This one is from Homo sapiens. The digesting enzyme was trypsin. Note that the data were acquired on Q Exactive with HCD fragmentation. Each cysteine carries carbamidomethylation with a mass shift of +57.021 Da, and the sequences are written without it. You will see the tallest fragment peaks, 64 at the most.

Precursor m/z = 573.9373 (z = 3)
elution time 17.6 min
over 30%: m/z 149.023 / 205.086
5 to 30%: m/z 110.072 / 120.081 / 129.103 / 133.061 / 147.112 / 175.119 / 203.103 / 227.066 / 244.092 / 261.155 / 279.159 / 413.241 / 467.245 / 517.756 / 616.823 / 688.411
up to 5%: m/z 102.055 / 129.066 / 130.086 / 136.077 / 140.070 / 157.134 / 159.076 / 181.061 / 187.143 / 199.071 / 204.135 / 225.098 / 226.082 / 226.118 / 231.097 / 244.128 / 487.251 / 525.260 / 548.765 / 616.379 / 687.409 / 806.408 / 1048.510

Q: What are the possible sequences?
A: DQEDALNQRYPENK
Confidence in the match: very high, 99%

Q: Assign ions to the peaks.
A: imm E 102.055; y1-H2O 129.103; y1-NH3 130.086; imm Y 136.077; y1 147.112; b2-H2O 226.082; b2-NH3 227.066; b2 244.092; y4^2+ 244.128; y2 261.155; y4 487.251; y10^2+ 616.823; y6 806.408; y8 1048.510

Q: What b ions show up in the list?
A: b2.

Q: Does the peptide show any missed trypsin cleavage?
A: Number missed: 1, directly after R9.

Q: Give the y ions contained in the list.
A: y1, y2, y4, y6, y8 and y10.